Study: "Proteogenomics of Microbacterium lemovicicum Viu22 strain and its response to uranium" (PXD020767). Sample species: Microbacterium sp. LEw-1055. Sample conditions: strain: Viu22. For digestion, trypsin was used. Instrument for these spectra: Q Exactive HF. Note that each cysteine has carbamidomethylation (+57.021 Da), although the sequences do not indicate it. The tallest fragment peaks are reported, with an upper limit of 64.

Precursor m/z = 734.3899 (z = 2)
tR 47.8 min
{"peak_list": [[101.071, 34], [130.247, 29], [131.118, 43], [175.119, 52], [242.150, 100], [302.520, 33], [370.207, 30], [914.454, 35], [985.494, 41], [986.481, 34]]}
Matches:
  LQQLATEHLMGAR | very likely
Mods: none | Elemental formula: C62H106N20O19S | Monoisotopic mass: 1466.7664 Da | Error: -0.8 ppm | Intensity explained: 68% | Bonds covered: 5 of 12 | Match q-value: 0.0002 | Neutral mass: 1466.765 Da | Order not fixed by the main ion series: L1-Q2, T6-A12
Assigned peaks:
  175.119 y1
  914.454 y8
  985.494 y9
  242.150 b2
  370.207 b3
  101.071 imm. Q